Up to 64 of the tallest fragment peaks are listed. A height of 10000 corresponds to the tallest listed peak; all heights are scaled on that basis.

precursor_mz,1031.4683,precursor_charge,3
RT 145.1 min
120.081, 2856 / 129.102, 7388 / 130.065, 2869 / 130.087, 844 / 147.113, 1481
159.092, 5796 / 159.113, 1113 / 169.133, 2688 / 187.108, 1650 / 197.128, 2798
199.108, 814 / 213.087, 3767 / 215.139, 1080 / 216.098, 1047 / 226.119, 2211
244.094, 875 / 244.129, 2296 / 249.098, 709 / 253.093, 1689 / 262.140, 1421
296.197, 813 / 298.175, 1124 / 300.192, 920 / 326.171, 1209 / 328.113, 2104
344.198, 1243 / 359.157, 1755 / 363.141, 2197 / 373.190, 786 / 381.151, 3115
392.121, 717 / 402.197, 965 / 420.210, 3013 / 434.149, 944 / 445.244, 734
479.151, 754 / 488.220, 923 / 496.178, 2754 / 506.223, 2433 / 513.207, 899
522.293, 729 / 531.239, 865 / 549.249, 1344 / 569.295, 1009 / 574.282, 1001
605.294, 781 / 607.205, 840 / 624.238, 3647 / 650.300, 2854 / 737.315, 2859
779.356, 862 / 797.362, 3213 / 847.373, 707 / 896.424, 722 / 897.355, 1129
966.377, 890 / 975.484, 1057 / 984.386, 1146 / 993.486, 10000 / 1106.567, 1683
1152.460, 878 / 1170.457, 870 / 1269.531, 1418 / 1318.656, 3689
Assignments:
y1 147.113
y2 262.140
y4 420.210
y5 549.249
y6 650.300
y7 797.362
y8 896.424
y9 993.486
y10 1106.567
y12 1318.656
b2 244.094
b3 381.151
b4 496.178
b5 624.238
b6 737.315
b7 897.355
b8 984.386
b9 1170.457
b10 1269.531
y1-H2O 129.102
y1-NH3 130.087
y2-H2O 244.129
y4-H2O 402.197
y5-H2O 531.239
y7-H2O 779.356
y9-H2O 975.484
b3-H2O 363.141
b4-NH3 479.151
b5-NH3 607.205
b8-H2O 966.377
b9-H2O 1152.460
a2 216.098
internal PV-CO 169.133
internal PV 197.128
internal DP 213.087
internal HD 253.093
internal PDI 326.171
internal DPD 328.113
internal PVF 344.198
internal DKD 359.157
internal SWV 373.190
internal C(cam)SW 434.149
internal PVFT 445.244
internal FDKD 506.223
internal PDIPV 522.293
imm(F) 120.081
imm(W) 159.092
Likeliest peptide: NEHDQIC(cam)SWVFDKDPDIPVFTEGTDK
Estimated probability: 99%
Runners-up: none
Calculated monoisotopic mass: 3091.3869 Da
Error: -1.2 ppm
Explained intensity: 84%
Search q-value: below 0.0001
Organism: Proteus mirabilis
Order taken from the database: N1-E2, F11-D14, P15-D16, G23-T24

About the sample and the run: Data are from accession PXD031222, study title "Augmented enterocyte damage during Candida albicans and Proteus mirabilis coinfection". Species in the dataset: Candida albicans and Proteus mirabilis HI4320. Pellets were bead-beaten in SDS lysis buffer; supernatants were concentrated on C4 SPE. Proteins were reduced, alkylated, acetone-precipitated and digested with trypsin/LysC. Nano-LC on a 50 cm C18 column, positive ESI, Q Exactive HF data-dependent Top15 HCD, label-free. Recorded for this sample: strain: HI4320; medium: KBM cell culture medium; treatment: none (unconditioned medium); time: 5 h. Digestion: trypsin. These spectra were measured on Q Exactive HF.